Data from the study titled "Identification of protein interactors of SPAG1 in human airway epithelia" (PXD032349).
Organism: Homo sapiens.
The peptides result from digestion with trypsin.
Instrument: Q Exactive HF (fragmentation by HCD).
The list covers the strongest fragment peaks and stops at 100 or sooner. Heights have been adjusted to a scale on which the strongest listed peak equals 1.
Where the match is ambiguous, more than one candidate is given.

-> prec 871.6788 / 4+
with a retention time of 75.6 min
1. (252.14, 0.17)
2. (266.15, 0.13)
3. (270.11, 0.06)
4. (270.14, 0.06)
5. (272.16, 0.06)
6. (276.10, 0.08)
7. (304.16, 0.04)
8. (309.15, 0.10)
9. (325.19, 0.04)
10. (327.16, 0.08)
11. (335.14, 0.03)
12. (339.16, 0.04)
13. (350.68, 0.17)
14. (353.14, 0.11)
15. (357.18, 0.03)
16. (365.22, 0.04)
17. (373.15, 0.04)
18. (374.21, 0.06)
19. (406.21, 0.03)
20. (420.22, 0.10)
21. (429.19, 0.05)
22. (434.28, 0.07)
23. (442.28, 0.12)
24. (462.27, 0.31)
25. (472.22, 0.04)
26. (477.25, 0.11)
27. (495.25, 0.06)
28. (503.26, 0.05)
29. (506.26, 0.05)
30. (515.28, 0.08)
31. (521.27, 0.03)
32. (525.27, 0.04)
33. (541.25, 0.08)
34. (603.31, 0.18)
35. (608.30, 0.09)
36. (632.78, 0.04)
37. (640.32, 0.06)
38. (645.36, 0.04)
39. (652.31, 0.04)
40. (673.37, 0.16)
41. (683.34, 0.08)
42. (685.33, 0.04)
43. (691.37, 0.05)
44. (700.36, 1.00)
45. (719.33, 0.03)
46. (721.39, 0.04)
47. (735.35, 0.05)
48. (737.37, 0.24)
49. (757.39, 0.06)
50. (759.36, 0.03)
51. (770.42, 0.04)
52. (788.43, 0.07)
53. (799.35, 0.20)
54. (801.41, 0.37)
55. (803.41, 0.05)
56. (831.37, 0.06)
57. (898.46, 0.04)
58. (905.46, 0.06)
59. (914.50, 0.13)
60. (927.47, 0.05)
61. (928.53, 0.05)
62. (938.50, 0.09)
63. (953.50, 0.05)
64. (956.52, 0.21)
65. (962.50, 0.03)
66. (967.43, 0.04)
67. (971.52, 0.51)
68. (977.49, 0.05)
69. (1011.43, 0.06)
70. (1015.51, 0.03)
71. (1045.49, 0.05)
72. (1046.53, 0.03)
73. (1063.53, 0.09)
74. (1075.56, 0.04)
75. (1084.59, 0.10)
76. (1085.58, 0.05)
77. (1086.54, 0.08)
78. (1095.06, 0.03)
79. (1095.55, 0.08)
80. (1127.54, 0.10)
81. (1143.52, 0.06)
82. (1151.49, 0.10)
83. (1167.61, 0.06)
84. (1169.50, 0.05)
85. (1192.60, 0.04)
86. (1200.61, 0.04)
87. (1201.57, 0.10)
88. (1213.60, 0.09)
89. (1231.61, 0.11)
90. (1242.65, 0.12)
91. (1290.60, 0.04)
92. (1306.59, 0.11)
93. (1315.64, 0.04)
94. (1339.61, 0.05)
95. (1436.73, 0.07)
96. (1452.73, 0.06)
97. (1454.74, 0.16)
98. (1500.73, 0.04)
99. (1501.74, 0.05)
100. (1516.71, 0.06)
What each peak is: y2+ +ER at 304.16 | y4+ +TT at 506.26 | y5+ +P at 603.31 | y6+ +P at 700.36 | y6++ at 350.68 | y7+ +T at 801.41 | y8+ +L at 914.50 | y9+ +G at 971.52 | y10+ +L at 1084.59 | y12+ +GT at 1242.65 | y14+ +PD at 1454.74 | b3+ +GAM(ox) at 276.10 | b4+ +P at 373.15 | b6+ +PA at 541.25 | b8+ +PV at 737.37 | b10+ +PA at 905.46 | b12+ +GT at 1063.53 | b14+ +PA at 1231.61 | y6-NH3+ at 683.34 | y9-H2O+ at 953.50 | y14-H2O+ at 1436.73 | b4-CH4SO+ at 309.15 | b5-CH4SO+ at 406.21 | b6-CH4SO+ at 477.25 | b8-CH4SO+ at 673.37 | b9-CH4SO+ at 770.42 | b14-CH4SO+ at 1167.61 | b14-H2O+ at 1213.60 | internal-PPG at 252.14 | internal-PPA at 266.15 | internal-PDG at 270.11 | internal-TPA at 270.14 | internal-GTL at 272.16 | internal-VPAG at 325.19 | internal-PAGT at 327.16 | internal-PAPV at 365.22 | internal-PAPPG at 420.22 | internal-PTTE at 429.19 | internal-PPAPV at 462.27 | internal-PAGTPA at 495.25 | internal-PPGPAT at 521.27
Rank 1: GAM(ox)PPAPVPAGTPAPPGPATMM(ox)PDGTLGLTPPTTER (50%); or GAM(ox)PPAPVPAGTPAPPGPATM(ox)MPDGTLGLTPPTTER (40%)
The peaks do not settle the modification site.
Source protein: Non-POU domain-containing octamer-binding protein (NONO, Q15233)
Protein's organism: Homo sapiens